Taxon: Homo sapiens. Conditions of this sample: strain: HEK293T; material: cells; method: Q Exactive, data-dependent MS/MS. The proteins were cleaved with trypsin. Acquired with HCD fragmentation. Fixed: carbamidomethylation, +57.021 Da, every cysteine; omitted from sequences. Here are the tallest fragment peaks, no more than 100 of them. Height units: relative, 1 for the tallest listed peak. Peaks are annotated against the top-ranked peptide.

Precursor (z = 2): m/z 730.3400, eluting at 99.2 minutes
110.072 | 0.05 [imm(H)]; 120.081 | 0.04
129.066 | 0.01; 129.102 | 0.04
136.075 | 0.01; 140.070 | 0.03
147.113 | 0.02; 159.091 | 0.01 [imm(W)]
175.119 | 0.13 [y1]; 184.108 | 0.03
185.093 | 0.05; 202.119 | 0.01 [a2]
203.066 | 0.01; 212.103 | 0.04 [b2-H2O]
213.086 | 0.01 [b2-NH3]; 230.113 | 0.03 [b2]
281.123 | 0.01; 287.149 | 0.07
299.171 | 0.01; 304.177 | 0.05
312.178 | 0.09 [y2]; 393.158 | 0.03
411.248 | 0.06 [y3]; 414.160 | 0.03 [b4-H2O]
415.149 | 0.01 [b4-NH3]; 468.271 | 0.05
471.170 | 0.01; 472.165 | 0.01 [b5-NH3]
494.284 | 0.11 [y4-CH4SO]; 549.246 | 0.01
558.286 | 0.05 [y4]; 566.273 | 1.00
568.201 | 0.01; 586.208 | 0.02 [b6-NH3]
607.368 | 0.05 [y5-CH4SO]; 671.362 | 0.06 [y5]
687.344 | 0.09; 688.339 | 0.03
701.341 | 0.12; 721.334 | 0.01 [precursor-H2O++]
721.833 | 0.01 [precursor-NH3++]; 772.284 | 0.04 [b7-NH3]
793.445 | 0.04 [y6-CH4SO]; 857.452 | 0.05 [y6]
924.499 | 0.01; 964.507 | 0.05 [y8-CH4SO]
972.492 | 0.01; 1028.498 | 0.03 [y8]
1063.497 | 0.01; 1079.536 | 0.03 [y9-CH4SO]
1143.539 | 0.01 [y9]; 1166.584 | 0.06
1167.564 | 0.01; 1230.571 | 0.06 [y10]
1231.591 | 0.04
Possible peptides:
#1 QTSDGNWLM(+15.99)VHR - near certain
Chemical formula: C61H94N20O20S | Monoisotopic mass: 1458.6674 Da | Mass error: -1.3 ppm | Intensity explained: 37% | Backbone bonds with an ion: 9 of 11 | From protein: Copine-3 (CPNE3, O75131) | Organism: Homo sapiens | Neutral mass: 1458.665 Da